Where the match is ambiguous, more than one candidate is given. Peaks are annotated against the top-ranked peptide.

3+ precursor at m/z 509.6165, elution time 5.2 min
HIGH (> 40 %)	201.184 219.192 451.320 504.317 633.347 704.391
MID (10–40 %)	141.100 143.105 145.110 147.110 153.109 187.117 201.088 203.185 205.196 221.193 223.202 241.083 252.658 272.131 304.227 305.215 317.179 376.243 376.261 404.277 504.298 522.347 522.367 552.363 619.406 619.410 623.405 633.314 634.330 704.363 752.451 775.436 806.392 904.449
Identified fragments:
y1 +K[iTRAQ8plex] 451.320
y2 +T 552.363
y3 +A 623.405
y4 +E 752.451
b1 +[iTRAQ8plex]-A 376.243
b2 +Q 504.317
b3 +E 633.347
b4 +A 704.391
b5 +A 775.436
intact tag 305.215
Top candidate: [iTRAQ8plex]-AQEAAEATK[iTRAQ8plex] [high, 99%]
Modifications: an iTRAQ 8-plex tag on the N-terminus and an iTRAQ 8-plex tag on K9; Theoretical neutral mass: 1525.8561 Da; Precursor mass error: -18.6 ppm; Explained intensity: 39%; Bonds covered: 8 of 8; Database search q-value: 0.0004; Source protein: NAD(P)-binding domain-containing protein (Ahy_B03g068348, A0A445A9P7); Location: 377-385; Protein's organism: Arachis hypogaea

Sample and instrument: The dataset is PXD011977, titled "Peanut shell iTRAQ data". Organism of origin: Arachis hypogaea. The sample: run type: fraction series; material: shell; extract: high-pH reversed-phase peptide fraction; itraq channels: mixed treatment conditions. Digestion of the proteins employed trypsin. Tandem mass spectra were obtained on TripleTOF 5600.